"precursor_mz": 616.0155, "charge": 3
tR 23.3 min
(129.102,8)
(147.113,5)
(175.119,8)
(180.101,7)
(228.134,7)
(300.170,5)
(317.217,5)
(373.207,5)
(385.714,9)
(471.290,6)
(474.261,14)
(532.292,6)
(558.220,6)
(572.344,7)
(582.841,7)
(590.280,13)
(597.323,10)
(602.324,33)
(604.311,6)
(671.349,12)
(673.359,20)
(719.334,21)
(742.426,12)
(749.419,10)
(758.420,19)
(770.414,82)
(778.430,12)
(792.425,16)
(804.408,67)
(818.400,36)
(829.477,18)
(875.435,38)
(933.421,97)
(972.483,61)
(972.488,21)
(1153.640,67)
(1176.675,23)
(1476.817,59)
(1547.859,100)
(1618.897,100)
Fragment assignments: y17 at 1618.897 | y16 at 1547.859 | y8 at 770.414 | y15 at 1476.817 | y6 at 602.324 | y12 at 1176.675 | y7 at 673.359 | b18-NH3++ at 792.425 | y8++ at 385.714 | y1 at 175.119 | b3 at 228.134
Candidates, best first:
* AGVAAGSRPPVIPAGVAEAR: high, 90%
Calculated monoisotopic mass: 1845.0221 Da | Precursor mass error: +1.4 ppm | Intensity explained: 43% | Species: Chlamydomonas reinhardtii

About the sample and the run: The material is from Chlamydomonas reinhardtii. Enzymatic digestion was performed using trypsin. The instrument was Q Exactive HF.